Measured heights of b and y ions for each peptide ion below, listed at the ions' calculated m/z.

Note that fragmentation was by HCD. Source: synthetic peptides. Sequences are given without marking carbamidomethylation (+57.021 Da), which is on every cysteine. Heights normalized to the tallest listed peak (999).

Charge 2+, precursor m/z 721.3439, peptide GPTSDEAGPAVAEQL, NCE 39
132.1019	878	y1
155.0815	726	b2
256.1292	454	b3
260.1605	726	y2
343.1612	61	b4
389.2031	61	y3
458.1881	394	b5
587.2308	151	b6
658.2679	303	b7
715.2893	757	b8
812.3421	91	b9
883.3792	999	b10
982.4476	272	b11
1053.4847	91	b12

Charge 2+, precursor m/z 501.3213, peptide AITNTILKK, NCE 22
147.1128	110	y1
185.1284	400	b2
275.2078	80	y2
286.1761	80	b3
388.2918	50	y3
409.2607	669	y7++
465.8028	140	y8++
602.4236	60	y5
614.3508	40	b6
716.4665	180	y6
727.4349	40	b7
817.5142	999	y7
855.5298	40	b8

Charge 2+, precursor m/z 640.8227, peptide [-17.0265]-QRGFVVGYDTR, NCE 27
175.1190	30	y1
268.1404	50	b2
276.1666	999	y2
391.1936	10	y3
554.2569	20	y4
611.2784	40	y5
670.3671	30	b6
710.3468	30	y6
809.4152	20	y7
890.4519	10	b8
1005.4789	819	b9
1013.5051	40	y9
1106.5265	10	b10